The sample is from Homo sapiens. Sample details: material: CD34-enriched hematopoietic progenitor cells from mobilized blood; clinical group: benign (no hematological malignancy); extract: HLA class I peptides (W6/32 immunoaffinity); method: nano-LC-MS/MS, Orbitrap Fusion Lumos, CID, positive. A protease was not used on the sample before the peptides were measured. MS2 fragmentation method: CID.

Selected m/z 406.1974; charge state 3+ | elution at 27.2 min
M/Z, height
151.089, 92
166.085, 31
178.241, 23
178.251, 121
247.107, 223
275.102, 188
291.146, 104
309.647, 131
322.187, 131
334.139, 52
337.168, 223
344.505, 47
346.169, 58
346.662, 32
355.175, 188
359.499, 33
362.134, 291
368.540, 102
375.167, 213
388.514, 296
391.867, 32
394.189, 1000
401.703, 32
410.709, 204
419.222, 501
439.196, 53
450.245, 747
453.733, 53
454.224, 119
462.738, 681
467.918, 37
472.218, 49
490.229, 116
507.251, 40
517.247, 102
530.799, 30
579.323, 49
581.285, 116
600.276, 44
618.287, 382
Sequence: EYSKQMQRF [99%]
Mods: none
Elemental formula: C53H81N15O16S
Explained intensity: 63%
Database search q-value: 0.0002
Stretches of unproven order: E1-Y2
Peaks accounted for: 166.085 = y1; 275.102 = b2-18; 291.146 = y4(2+); 309.647 = b5-18(2+); 322.187 = y2; 346.662 = y5-17(2+); 355.175 = y5(2+); 362.134 = b3-18; 375.167 = b6-18(2+); 410.709 = y6-17(2+); 419.222 = y6(2+); 439.196 = b7-18(2+); 450.245 = y3; 453.733 = y7-18(2+); 454.224 = y7-17(2+); 462.738 = y7(2+); 490.229 = b4-18; 507.251 = int YSKQ; 517.247 = b8-18(2+); 581.285 = y4; 618.287 = b5-18